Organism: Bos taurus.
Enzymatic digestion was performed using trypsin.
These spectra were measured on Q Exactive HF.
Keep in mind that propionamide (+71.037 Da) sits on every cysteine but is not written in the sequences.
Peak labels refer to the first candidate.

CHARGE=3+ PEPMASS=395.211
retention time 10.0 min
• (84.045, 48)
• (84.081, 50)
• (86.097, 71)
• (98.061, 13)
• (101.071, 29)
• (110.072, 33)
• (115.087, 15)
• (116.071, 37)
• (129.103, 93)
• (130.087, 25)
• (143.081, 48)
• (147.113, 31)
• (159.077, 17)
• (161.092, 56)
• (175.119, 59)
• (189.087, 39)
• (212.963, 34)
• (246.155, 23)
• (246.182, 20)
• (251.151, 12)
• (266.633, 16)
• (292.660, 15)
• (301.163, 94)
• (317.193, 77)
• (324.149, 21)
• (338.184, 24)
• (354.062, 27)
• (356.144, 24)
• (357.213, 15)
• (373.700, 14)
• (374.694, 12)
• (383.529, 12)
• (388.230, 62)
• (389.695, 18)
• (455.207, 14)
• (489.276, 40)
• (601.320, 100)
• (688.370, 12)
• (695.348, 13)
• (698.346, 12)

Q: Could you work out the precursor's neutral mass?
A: 1182.611 Da, i.e. (m/z − 1.00728) × 3.

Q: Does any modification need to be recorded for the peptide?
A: No.

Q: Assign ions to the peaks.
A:
317.193 y3
86.097 immonium L/I
388.230 y4
175.119 y1
84.045 immonium Q-NH3
489.276 y5
110.072 immonium H
101.071 immonium Q
338.184 int SHL
246.155 y2
389.695 b8-H2O(2+)
159.077 b2
695.348 b7
688.370 y7

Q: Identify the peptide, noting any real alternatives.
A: TGSHLAQTAAAR 99%